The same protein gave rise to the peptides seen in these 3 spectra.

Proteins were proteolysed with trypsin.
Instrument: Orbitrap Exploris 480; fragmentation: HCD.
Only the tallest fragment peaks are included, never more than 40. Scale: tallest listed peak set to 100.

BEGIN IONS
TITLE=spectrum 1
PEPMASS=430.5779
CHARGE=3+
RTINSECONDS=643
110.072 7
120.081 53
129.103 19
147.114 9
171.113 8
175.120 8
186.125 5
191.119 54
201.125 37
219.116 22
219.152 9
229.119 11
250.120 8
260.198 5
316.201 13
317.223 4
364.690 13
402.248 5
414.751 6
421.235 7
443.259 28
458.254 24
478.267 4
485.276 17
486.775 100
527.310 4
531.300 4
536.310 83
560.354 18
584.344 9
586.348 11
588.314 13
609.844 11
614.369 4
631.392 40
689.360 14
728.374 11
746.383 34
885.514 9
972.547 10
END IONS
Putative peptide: AFVSGGGKKPWR (0.99)
Peak identities: [(120.081, "F immonium"), (175.120, "y1"), (186.125, "internal GK"), (191.119, "a2"), (219.116, "b2"), (414.751, "y7 2+"), (443.259, "y8 2+"), (458.254, "y3"), (478.267, "y9-NH3 2+"), (486.775, "y9 2+"), (527.310, "y10-H2O 2+"), (536.310, "y10 2+"), (586.348, "y4"), (609.844, "y11 2+"), (885.514, "y8"), (972.547, "y9")]
Likely co-fragmented peptide: IGTGELNR [z=2] - b2 171.113, y3 402.248, y5 588.314, y6 689.360, y7 746.383

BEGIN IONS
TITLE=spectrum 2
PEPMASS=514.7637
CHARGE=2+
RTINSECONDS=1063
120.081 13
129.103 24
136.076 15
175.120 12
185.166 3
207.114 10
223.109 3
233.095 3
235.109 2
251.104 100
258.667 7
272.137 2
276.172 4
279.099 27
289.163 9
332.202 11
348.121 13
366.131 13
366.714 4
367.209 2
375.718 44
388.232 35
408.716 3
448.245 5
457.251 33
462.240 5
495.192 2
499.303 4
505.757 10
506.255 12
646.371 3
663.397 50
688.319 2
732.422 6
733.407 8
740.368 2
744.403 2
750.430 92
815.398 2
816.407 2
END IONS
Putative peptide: DYSFKVNR (0.99)
Peak identities: [(120.081, "F immonium"), (136.076, "Y immonium"), (175.120, "y1"), (207.114, "internal SF-CO"), (235.109, "internal SF"), (251.104, "a2"), (258.667, "y4 2+"), (272.137, "y2-NH3"), (276.172, "internal FK"), (279.099, "b2"), (289.163, "y2"), (332.202, "y5 2+"), (348.121, "b3-H2O"), (366.131, "b3"), (366.714, "y6-H2O 2+"), (367.209, "y6-NH3 2+"), (375.718, "y6 2+"), (388.232, "y3"), (448.245, "y7-H2O 2+"), (457.251, "y7 2+"), (495.192, "b4-H2O"), (499.303, "y4-NH3"), (505.757, "prec-H2O 2+"), (506.255, "prec-NH3 2+"), (646.371, "y5-NH3"), (663.397, "y5"), (732.422, "y6-H2O"), (733.407, "y6-NH3"), (740.368, "b6"), (750.430, "y6")]

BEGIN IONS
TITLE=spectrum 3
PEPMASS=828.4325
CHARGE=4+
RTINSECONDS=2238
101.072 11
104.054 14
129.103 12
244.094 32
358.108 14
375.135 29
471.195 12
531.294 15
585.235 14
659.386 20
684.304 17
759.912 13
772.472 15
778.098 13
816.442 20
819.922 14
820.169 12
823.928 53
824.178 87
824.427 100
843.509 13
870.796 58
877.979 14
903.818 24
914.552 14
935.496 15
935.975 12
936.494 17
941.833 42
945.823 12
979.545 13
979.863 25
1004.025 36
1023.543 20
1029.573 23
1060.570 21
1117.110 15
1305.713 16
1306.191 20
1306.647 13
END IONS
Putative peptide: QDMLNVYDVLLHDHVVMMKDAALKVQER (0.99)
Peak identities: [(101.072, "a1"), (104.054, "M immonium"), (244.094, "b2"), (358.108, "b3-NH3"), (375.135, "b3"), (471.195, "b4-NH3"), (531.294, "y4"), (585.235, "b5-NH3"), (659.386, "y5"), (684.304, "b6-NH3"), (759.912, "y13 2+"), (772.472, "y6"), (778.098, "y20 3+"), (816.442, "y21 3+"), (823.928, "prec-H2O 4+"), (824.178, "prec-NH3 4+"), (824.427, "prec-NH3 4+ iso1"), (843.509, "y7"), (870.796, "y22 3+"), (877.979, "y15 2+"), (903.818, "y23 3+"), (914.552, "y8"), (935.496, "y16 2+"), (941.833, "y24 3+"), (1004.025, "y17 2+"), (1029.573, "y9"), (1060.570, "y18 2+"), (1117.110, "y19 2+")]

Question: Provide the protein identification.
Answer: Large ribosomal subunit protein uL4 (rplD, A0A4V0YR38, Solidesulfovibrio carbinolicus).

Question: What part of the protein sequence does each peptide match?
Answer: AFVSGGGKKPWR (55-66), DYSFKVNR (96-103), QDMLNVYDVLLHDHVVMMKDAALKVQER (177-204).

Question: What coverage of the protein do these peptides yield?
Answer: In residues: 48 of 210, or 23%.